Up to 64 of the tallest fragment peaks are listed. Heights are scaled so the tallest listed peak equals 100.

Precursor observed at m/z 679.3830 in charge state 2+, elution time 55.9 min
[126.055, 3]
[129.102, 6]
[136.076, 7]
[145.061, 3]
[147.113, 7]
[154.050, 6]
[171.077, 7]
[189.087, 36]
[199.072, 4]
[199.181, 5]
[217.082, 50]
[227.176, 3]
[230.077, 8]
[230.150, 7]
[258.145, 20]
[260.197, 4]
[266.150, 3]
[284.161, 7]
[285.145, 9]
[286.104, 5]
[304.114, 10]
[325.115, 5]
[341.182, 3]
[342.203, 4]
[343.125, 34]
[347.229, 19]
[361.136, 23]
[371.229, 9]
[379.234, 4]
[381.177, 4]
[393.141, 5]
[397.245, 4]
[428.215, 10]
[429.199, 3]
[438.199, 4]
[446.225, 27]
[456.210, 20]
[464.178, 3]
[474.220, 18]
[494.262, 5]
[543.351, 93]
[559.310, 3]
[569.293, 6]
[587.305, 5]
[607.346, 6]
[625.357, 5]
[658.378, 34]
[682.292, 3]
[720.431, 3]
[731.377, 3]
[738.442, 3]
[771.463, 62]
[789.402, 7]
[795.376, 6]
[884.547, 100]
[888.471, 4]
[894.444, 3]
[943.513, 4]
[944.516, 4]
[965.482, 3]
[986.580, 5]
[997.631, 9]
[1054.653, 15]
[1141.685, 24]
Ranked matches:
1. SESGIIIDPVSIK, probability 99%
Modifications: none; Molecular formula: C60H104N14O21; Explained intensity: 82%; Backbone bonds with an ion: 10 of 12; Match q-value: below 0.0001; Order not fixed by the main ion series: S1-E2, P9-V10
Labelled peaks: 884.547 y8, 543.351 y5, 771.463 y7, 217.082 b2, 189.087 a2, 343.125 b4-H2O, 658.378 y6, 446.225 a5, 1141.685 y11, 361.136 b4, 456.210 b5-H2O, 258.145 internal SGI, 347.229 y3, 474.220 b5, 1054.653 y10, 304.114 b3, 997.631 y9, 371.229 internal SGII, 284.161 internal PVS, 147.113 y1, 569.293 b6-H2O, 129.102 y1-H2O, 286.104 b3-H2O, 587.305 b6, 199.181 internal II-CO, 342.203 internal IID, 199.072 b2-H2O, 397.245 internal PVSI, 260.197 y2, 559.310 a6, 227.176 internal II, 145.061 internal SG, 266.150 internal PVS-H2O

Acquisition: Species in the dataset: Sulfurospirillum multivorans and Sulfurospirillum cavolei NBRC 109482. Cleaved with trypsin. Fragmentation by HCD; spectra measured on Orbitrap Fusion.